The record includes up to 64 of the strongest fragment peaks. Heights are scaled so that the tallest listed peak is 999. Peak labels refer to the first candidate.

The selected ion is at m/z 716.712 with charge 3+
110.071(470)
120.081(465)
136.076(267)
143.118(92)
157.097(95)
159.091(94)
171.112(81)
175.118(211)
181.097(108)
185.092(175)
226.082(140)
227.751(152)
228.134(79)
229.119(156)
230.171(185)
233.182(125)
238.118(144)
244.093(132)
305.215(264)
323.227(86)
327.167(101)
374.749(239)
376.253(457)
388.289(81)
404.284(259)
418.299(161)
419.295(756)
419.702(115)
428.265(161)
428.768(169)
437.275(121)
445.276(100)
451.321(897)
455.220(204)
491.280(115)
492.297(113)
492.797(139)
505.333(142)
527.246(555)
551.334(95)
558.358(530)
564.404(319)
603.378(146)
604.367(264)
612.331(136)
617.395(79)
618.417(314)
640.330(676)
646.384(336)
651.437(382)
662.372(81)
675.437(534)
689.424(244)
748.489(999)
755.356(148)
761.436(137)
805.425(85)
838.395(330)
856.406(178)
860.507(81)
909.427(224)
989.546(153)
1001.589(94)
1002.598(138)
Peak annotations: 451.321 y1 +K(tmtpro), 564.404 y2 +L, 651.437 y3 +S, 748.489 y4 +P, 374.749 y4^2+, 376.253 b1 +(tmtpro)-A, 527.246 b2 +C(triox), 640.330 b3 +L, 755.356 b4 +D, 856.406 b5 +T, 838.395 b5-H2O, 909.427 b6-H2O, 612.331 a3, 305.215 tag ion
Putative IDs:
- (tmtpro)-AC(triox)LDTAVENMPSLK(tmtpro) - 90%
Mods: a TMTpro tag on the N-terminus, trioxidation on C2 and a TMTpro tag on K14
Monoisotopic mass: 2147.1099 Da
Intensity explained: 38%
Cleavages seen: 9 of 13
Protein's organism: Homo sapiens
Neutral mass: 2147.114 Da
Residues the ladder does not order: A6-M10

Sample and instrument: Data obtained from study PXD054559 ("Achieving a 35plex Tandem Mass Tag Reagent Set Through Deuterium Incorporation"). The biological source of the sample is Homo sapiens. Recorded for this sample: material: cells. Enzymatic digestion was performed using trypsin. Fragmentation was done with HCD.